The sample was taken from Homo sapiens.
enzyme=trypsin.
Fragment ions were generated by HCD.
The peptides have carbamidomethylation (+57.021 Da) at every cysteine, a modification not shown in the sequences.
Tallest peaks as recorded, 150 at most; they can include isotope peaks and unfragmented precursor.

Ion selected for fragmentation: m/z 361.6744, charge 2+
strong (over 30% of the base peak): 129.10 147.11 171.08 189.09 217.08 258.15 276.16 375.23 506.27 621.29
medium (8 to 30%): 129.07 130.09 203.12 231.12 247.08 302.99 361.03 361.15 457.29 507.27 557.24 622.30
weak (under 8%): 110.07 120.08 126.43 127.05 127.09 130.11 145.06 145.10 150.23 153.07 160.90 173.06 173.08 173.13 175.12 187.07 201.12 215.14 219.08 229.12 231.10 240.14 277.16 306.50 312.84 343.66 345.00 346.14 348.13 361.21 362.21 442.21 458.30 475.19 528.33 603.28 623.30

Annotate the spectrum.
147.11: y1 +K | 276.16: y2 +E | 375.23: y3 +V | 506.27: y4 +M | 621.29: y5 +D | 217.08: b2 +TD | 348.13: b3 +M | 129.10: y1-H2O | 130.09: y1-NH3 | 258.15: y2-H2O | 603.28: y5-H2O | 189.09: a2 | 201.12: internal VE-CO | 203.12: internal MV-CO | 219.08: internal DM-CO | 229.12: internal VE | 231.12: internal MV | 247.08: internal DM | 346.14: internal DMV | 475.19: internal DMVE | 130.11: y1-H2O isotope | 277.16: y2 isotope | 507.27: y4 isotope | 622.30: y5 isotope | 623.30: y5 2nd isotope

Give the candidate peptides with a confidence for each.
TDMVEK (prob. 98%)

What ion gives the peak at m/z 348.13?
For m/z 348.13, the assignment is b3: the first 3 residues (TDM), charge 1+.

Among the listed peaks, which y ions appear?
y1, y2, y3, y4 and y5.

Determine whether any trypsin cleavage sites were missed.
Missed cleavages: none.

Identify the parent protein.
Unconventional myosin-Id (MYO1D, O94832), residues 308 to 313.